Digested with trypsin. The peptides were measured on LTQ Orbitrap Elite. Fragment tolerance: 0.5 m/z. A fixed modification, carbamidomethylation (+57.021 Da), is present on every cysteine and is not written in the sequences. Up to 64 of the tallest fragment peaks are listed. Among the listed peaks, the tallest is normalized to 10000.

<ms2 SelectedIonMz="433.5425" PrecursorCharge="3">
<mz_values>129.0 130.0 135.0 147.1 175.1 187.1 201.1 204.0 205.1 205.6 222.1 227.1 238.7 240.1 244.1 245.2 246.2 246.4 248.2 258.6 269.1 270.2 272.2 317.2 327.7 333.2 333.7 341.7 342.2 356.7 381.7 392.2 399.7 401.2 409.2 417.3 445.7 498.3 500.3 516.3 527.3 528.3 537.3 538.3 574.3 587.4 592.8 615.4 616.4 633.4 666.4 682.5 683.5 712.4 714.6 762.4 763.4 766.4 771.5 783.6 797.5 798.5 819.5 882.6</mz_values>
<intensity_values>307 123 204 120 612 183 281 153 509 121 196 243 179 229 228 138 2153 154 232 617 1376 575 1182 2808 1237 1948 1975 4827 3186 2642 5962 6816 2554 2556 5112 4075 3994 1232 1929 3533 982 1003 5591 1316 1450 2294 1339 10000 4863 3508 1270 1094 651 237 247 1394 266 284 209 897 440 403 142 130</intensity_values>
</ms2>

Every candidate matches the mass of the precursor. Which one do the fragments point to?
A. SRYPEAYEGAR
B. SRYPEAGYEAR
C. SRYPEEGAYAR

Chosen: C (SRYPEEGAYAR). b and y ion matches: 11 for A, 12 for B and 18 for C.

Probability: 0.99
Fragment assignments: 175.1 y1, 205.1 y3++, 227.1 b2-NH3, 244.1 b2, 246.2 y2, 269.1 y5++, 317.2 b5++, 333.7 y6++, 381.7 b6++, 392.2 y3-NH3, 401.2 b7-H2O++, 409.2 y3, 445.7 b8++, 527.3 b9++, 528.3 y9++, 537.3 y5, 538.3 y5 M+1, 633.4 b5, 666.4 y6, 762.4 b6, 763.4 b6 M+1, 819.5 b7